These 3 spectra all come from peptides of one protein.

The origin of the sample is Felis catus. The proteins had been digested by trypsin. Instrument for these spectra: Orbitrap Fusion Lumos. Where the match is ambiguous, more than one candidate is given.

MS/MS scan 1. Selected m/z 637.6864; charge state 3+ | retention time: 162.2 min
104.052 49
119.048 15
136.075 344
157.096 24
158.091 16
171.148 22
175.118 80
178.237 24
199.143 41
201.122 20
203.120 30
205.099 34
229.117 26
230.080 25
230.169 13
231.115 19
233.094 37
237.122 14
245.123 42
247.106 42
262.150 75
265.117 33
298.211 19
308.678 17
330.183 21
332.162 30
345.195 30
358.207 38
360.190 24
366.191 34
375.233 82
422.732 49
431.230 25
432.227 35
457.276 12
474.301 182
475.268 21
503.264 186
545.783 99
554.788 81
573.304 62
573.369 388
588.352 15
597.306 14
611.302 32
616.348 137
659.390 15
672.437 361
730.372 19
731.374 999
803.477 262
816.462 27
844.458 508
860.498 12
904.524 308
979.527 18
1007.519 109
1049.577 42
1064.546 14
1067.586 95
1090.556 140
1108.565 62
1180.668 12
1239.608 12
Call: [+229.1629]-DSAIDLYTMVVVLSR
Chance of being right: 0.99
What each peak is:
175.118 y1
262.150 y2
375.233 y3
474.301 y4
573.369 y5
672.437 y6
803.477 y7
904.524 y8
1067.586 y9
1180.668 y10
345.195 b1
432.227 b2
503.264 b3
616.348 b4
731.374 b5
844.458 b6
1007.519 b7
1108.565 b8
1239.608 b9
158.091 y1-NH3
245.123 y2-NH3
358.207 y3-NH3
457.276 y4-NH3
1049.577 y9-H2O
1090.556 b8-H2O
475.268 a3
588.352 a4
816.462 a6
979.527 a7
171.148 int(VV-CO)
199.143 int(VV)
201.122 int(LS)
203.120 int(MV-CO)
205.099 int(TM-CO)
229.117 int(ID)
231.115 int(MV)
233.094 int(TM)
237.122 int(YT-CO)
247.106 int(YT-H2O)
265.117 int(YT)
298.211 int(VVV)
330.183 int(MVV)
332.162 int(TMV)
431.230 int(TMVV)
104.052 imm(M)
136.075 imm(Y)
230.169 whole tag

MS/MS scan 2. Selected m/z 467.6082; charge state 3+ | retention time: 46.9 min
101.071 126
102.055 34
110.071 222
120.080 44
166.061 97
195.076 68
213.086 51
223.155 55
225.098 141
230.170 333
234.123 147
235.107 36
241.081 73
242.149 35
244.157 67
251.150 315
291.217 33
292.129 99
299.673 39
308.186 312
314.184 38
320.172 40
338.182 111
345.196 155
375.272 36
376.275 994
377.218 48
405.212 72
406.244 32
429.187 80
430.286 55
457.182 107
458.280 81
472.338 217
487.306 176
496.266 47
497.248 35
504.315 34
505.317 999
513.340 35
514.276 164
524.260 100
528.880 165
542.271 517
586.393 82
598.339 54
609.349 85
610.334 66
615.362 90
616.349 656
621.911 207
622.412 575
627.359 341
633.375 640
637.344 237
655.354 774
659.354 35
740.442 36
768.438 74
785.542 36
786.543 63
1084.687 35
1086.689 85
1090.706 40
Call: IHSFGLIQEK[+229.1629]
Chance of being right: 0.99
What each peak is:
376.275 y1
505.317 y2
633.375 y3
251.150 b2
338.182 b3
542.271 b5
655.354 b6
768.438 b7
487.306 y2-H2O
244.157 y2-H2O++
615.362 y3-H2O
616.349 y3-NH3
308.186 y3-H2O++
320.172 b3-H2O
234.123 b4-H2O++
524.260 b5-H2O
637.344 b6-H2O
223.155 a2
514.276 a5
627.359 a6
740.442 a7
225.098 int(HS)
235.107 int(SF)
242.149 int(IQ)
292.129 int(SFG)
405.212 int(SFGL)
429.187 int(HSFG)
101.071 imm(Q)
102.055 imm(E)
110.071 imm(H)
120.080 imm(F)
230.170 whole tag

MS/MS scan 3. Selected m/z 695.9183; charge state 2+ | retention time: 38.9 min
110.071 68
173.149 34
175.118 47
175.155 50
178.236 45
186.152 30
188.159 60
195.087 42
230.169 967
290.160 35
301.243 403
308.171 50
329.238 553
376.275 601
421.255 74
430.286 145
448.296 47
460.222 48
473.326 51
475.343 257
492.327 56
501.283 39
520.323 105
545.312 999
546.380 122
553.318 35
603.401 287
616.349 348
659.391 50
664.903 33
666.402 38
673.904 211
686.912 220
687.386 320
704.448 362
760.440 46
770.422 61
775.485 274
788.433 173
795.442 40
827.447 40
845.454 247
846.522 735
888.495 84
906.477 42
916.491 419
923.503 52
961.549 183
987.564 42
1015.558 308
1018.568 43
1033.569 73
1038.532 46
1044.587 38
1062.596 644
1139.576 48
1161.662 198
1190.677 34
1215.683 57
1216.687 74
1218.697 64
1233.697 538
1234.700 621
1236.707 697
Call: [+229.1629]-VTDAATGAVK[+229.1629]
Chance of being right: 0.99
What each peak is:
376.275 y1
475.343 y2
546.380 y3
603.401 y4
704.448 y5
775.485 y6
846.522 y7
961.549 y8
1062.596 y9
329.238 b1
430.286 b2
545.312 b3
616.349 b4
687.386 b5
788.433 b6
845.454 b7
916.491 b8
1015.558 b9
1044.587 y9-H2O
770.422 b6-H2O
827.447 b7-H2O
301.243 a1
659.391 a5
760.440 a6
888.495 a8
987.564 a9
686.912 parent-H2O++
230.169 whole tag

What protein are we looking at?
Very long-chain specific acyl-CoA dehydrogenase, mitochondrial (ACADVL, A0ABI7XNW4).

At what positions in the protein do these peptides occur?
VTDAATGAVK (267-276), IHSFGLIQEK (373-382), DSAIDLYTMVVVLSR (598-612).

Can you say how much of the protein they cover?
Coverage by residue: 35 of 683 (5%).